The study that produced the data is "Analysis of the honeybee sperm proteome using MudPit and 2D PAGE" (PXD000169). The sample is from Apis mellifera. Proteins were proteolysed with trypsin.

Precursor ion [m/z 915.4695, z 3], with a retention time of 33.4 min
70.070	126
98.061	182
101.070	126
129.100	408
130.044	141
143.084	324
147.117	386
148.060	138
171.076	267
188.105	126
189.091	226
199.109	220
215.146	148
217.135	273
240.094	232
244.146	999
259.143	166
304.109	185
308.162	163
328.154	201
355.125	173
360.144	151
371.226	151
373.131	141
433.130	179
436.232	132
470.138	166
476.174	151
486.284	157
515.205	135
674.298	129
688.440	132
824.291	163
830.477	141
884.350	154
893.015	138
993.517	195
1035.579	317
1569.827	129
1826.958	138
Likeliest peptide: STNEQDPSTLLEQN(deam)LNIFKDVIPK (confidence 0.10); STNEQDPSTLLEQNLN(deam)IFKDVIPK (confidence 0.10); STNEQDPSTLLEQ(deam)NLNIFKDVIPK (confidence 0.05)
Precursor neutral mass: 2743.387 Da
Fragment assignments, taking the likeliest candidate:
70.070	126 <unassigned>
98.061	182 <unassigned>
101.070	126 <immonium Q>
129.100	408 <y1-H2O>
130.044	141 <unassigned>
143.084	324 <unassigned>
147.117	386 <y1>
148.060	138 <unassigned>
171.076	267 <b2-H2O>
188.105	126 <unassigned>
189.091	226 <b2>
199.109	220 <unassigned>
215.146	148 <unassigned>
217.135	273 <unassigned>
240.094	232 <unassigned>
244.146	999 <unassigned>
259.143	166 <unassigned>
304.109	185 <unassigned>
308.162	163 <unassigned>
328.154	201 <unassigned>
355.125	173 <unassigned>
360.144	151 <unassigned>
371.226	151 <unassigned>
373.131	141 <unassigned>
433.130	179 <unassigned>
436.232	132 <unassigned>
470.138	166 <unassigned>
476.174	151 <unassigned>
486.284	157 <unassigned>
515.205	135 <unassigned>
674.298	129 <unassigned>
688.440	132 <unassigned>
824.291	163 <unassigned>
830.477	141 <unassigned>
884.350	154 <unassigned>
893.015	138 <y15^2>
993.517	195 <unassigned>
1035.579	317 <y18^2>
1569.827	129 <unassigned>
1826.958	138 <unassigned>